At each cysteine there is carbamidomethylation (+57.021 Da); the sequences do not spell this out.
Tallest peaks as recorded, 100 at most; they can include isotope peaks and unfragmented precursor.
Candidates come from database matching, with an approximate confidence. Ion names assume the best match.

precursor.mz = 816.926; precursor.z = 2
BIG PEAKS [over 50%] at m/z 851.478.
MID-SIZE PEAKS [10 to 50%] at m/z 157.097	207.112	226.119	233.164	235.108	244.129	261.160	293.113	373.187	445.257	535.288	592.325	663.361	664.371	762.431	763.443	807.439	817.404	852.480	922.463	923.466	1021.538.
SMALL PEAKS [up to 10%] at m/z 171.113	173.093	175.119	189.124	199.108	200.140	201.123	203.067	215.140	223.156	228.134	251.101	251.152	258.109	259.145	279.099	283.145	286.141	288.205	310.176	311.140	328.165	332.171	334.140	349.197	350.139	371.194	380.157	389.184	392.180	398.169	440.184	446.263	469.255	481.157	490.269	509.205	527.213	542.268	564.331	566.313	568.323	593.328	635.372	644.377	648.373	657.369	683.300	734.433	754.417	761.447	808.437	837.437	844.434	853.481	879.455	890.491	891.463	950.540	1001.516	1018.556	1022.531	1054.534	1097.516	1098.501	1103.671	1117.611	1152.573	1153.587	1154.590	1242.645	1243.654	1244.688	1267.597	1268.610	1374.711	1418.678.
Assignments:
- y2, 189.124
- y6, 657.369
- y7, 754.417
- y8, 851.478
- y9, 950.540
- y11, 1242.645
- b2, 157.097
- b3, 244.129
- b6, 683.300
- y2-H2O, 171.113
- b3-H2O, 226.119
- b4-H2O, 373.187
- internal PPH, 332.171
- internal SFY-H2O, 380.157
- internal YEV, 392.180
- internal SFY, 398.169
- internal PPHL, 445.257
- internal HLFA, 469.255
- internal SFYE, 527.213
- internal PPHLF, 592.325
- internal PPHLFA, 663.361
- internal PPHL isotope, 446.263
- internal PPHLF isotope, 593.328
- y8 isotope, 852.480
- y8 2nd isotope, 853.481
- y11 isotope, 1243.654
Possible peptides:
#1 GVSFYEVPPHLFAVA: high
Mods: none
Share of listed intensity explained: 40%
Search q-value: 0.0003
Protein: Unconventional myosin-Ic (MYO1C, O00159)
Location: 106-120
Organism: Homo sapiens
Neutral mass: 1631.837 Da
Cleavage: one end was not made by the enzyme
Stretches of unproven order: G1-V2, Y5-E6, H10-A13, V14-A15

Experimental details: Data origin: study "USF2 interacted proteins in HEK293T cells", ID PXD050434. The sample was sourced from Homo sapiens. Conditions of this sample: strain: HEK293T; material: cells; genotype: overexpression of GFP-USF2; treatment: GFP-Trap pull-down (bait GFP-USF2); extract: GFP-Trap eluate. Protein digestion was performed with trypsin. MS2 spectra: HCD, acquired on Orbitrap Exploris 240.